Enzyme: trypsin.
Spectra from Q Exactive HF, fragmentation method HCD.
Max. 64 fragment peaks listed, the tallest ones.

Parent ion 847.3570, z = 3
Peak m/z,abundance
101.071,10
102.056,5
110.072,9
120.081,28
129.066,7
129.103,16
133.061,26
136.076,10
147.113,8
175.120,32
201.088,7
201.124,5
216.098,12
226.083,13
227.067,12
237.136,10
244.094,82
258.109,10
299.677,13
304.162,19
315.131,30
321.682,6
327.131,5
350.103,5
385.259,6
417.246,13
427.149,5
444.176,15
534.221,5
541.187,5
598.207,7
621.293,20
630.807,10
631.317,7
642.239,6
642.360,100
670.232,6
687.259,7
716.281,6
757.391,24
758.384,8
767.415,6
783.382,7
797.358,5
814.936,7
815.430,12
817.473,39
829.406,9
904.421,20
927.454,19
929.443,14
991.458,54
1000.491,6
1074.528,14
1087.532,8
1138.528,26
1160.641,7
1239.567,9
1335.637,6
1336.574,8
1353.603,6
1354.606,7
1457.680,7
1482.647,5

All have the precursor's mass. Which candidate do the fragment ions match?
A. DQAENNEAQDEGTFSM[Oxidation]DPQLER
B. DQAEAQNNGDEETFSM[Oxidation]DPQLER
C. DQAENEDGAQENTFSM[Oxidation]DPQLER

Candidate C.

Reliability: 99%
What each peak is:
mz,ion
101.07,Q immonium
102.06,E immonium
120.08,F immonium
129.07,int(GA)
175.12,y1
201.09,int(AE)
216.10,a2
226.08,b2-H2O
227.07,b2-NH3
244.09,b2
258.11,int(QE)
304.16,y2
315.13,b3
321.68,y5^2
350.10,int(SM[Oxidation]D)
417.25,y3
427.15,b4-NH3
444.18,b4
541.19,b5-NH3
642.36,y5
670.23,b6-NH3
687.26,b6
757.39,y6
797.36,y13-NH3^2
904.42,y7
927.45,y8-CH4SO
991.46,y8
1074.53,y9-CH4SO
1138.53,y9
1239.57,y10
1336.57,y11-NH3
1353.60,y11
1354.61,y11 isotope
1482.65,y12